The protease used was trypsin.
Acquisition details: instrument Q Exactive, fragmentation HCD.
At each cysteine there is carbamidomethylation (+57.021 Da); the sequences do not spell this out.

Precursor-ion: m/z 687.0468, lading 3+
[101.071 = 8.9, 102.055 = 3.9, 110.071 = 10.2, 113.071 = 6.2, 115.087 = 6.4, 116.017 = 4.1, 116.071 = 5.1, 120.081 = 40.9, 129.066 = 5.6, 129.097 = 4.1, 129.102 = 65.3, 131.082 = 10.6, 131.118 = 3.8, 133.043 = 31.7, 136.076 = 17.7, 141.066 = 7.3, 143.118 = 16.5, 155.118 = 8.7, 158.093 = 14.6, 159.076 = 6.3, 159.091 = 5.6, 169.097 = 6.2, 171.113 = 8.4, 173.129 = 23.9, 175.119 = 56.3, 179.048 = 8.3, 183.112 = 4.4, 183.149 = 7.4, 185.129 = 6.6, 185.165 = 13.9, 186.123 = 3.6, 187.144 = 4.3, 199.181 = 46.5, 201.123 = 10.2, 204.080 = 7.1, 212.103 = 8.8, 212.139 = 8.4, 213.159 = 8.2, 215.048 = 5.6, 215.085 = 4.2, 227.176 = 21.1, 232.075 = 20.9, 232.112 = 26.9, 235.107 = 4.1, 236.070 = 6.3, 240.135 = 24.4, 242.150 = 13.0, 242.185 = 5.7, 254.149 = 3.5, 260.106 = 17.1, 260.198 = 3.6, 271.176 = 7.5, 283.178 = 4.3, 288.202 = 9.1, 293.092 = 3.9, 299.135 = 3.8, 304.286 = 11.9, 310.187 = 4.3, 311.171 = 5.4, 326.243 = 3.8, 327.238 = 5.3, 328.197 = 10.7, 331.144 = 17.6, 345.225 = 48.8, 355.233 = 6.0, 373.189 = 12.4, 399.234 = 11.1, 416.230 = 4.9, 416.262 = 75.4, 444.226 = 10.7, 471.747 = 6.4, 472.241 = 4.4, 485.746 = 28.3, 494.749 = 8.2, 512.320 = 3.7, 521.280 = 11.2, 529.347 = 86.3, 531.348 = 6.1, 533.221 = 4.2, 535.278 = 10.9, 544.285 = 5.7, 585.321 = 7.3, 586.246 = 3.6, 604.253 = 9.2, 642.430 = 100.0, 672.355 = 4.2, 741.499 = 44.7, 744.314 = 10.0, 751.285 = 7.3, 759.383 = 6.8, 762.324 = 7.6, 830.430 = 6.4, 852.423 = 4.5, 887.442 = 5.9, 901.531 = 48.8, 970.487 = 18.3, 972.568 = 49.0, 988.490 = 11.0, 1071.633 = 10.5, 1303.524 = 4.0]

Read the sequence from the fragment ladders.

For the precursor at m/z 687.0468 in charge state 3+, the neutral mass is 2058.119 Da.

y ladder from the C-terminus, baseline water + proton = 19.018:
y1 175.119: +156.101 = R
y2 288.202: +113.083 = L/I
y3 345.225: +57.023 = G
y4 416.262: +71.037 = A
y5 529.347: +113.085 = L/I
y6 642.430: +113.083 = L/I
y7 741.499: +99.069 = V
y8 901.531: +160.032 = C(+57.02)
y9 972.568: +71.037 = A
y10 1071.633: +99.065 = V
Step from the final y ion to the whole peptide (MH+): 987.49 = unidentified residues

b series from the N-terminal end, starting value H+ (1.007):
b2 227.176: +226.169 = a mass that would fit L/I + L/I
b? 585.321: +358.145 = unidentified residues
b? 672.355: +87.034 = S
b? 759.383: +87.028 = S
b? 830.430: +71.047 = A
b? 887.442: +57.012 = G
b? 988.490: +101.048 = T

What the steps support is {226.169}{358.145}SSAGTVACVLLAGLR; they leave the rest open. L is written for L/I.

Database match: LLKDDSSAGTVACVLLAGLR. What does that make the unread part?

LL weighs 226.168, for the gap of 226.169.
KDD weighs 358.149, for the gap of 358.145.
The whole peptide comes to 2058.114 Da, against 2058.119 measured.

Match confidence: near certain
Labelled peaks: {"101.071": "internal AG-CO", "129.066": "internal AG", "131.082": "internal SA-CO", "133.043": "C(cam) immonium", "141.066": "internal SA-H2O", "143.118": "internal VA-CO", "158.093": "y1-NH3", "159.076": "internal SA", "171.113": "internal VA", "173.129": "internal TV-CO", "175.119": "y1", "183.112": "internal TV-H2O", "185.129": "internal LA", "185.165": "internal VL-CO", "199.181": "a2", "201.123": "internal TV", "204.080": "internal AC-CO", "213.159": "internal VL", "227.176": "b2", "232.075": "internal AC", "232.112": "internal CV-CO", "242.150": "internal LAG", "242.185": "internal LK", "260.106": "internal CV", "271.176": "y2-NH3", "288.202": "y2", "326.243": "internal VLL", "328.197": "y3-NH3", "331.144": "internal VAC", "345.225": "y3", "355.233": "internal LLAG", "373.189": "internal CVL", "399.234": "y4-NH3", "416.262": "y4", "444.226": "b9^2+", "472.241": "internal LKDD", "485.746": "b10-H2O^2+", "494.749": "b10^2+", "512.320": "y5-NH3", "529.347": "y5", "535.278": "b11-H2O^2+", "544.285": "b11^2+", "585.321": "b5", "642.430": "y6", "672.355": "b6", "741.499": "y7", "759.383": "b7", "830.430": "b8", "887.442": "b9", "901.531": "y8", "970.487": "b10-H2O", "972.568": "y9", "988.490": "b10", "1071.633": "y10"}